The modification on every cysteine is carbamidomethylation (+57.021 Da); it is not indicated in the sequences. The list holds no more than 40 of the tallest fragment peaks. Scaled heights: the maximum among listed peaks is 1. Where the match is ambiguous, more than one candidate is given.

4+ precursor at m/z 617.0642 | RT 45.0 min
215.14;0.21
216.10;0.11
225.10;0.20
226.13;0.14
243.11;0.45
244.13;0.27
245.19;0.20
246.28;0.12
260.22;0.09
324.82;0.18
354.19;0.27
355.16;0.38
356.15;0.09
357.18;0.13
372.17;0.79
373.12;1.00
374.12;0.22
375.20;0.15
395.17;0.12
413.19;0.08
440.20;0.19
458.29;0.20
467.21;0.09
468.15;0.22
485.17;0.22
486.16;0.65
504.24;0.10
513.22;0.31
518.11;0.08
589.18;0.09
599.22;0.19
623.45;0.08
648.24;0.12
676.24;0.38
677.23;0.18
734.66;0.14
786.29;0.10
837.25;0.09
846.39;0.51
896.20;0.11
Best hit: ARDGLYVN[Deamidated]GMHHDLVYYSLLK (0.80)
Observed mass: 2464.228 Da
Assignments:
y2: 260.22
y3: 373.12
y5: 623.45
y6: 786.29
y14++: 846.39
b5: 513.22
b6: 676.24
b13++: 734.66
y2-NH3: 243.11
y3-H2O: 355.16
b11-H2O++: 599.22
a5: 485.17
a6: 648.24
y3-H2O iso1: 356.15
y3 iso1: 374.12
b6 iso1: 677.23

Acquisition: Biological source: Bacillus subtilis subsp. subtilis NCIB 3610 = ATCC 6051 = DSM 10. Sample conditions: strain: NCIB 3610; material: pellicle biofilm cells; time: 28 h. Enzyme: trypsin. Fragmented by HCD. Expect fragment mass errors of up to 0.5 m/z.